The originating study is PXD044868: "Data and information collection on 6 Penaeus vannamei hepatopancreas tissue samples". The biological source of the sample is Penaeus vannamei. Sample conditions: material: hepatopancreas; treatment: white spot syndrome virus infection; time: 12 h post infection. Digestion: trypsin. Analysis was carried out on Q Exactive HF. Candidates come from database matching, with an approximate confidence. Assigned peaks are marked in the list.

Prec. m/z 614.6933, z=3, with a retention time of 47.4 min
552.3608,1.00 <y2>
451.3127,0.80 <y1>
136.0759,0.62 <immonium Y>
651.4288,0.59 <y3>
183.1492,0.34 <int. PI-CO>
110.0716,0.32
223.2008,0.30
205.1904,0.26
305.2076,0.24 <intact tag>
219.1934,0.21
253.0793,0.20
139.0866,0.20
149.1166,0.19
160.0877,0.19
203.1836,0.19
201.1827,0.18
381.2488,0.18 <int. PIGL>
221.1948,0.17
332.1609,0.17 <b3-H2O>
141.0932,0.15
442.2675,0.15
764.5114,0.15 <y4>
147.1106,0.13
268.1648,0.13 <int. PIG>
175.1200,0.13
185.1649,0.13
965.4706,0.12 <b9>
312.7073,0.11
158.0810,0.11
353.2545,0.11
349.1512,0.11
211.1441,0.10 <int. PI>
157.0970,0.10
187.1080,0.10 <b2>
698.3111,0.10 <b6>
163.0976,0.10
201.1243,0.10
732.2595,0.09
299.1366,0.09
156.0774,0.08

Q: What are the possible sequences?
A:
1) VSYYGQPIGLIVTK[iTRAQ8plex] - 99%

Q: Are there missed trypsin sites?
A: Count: 0.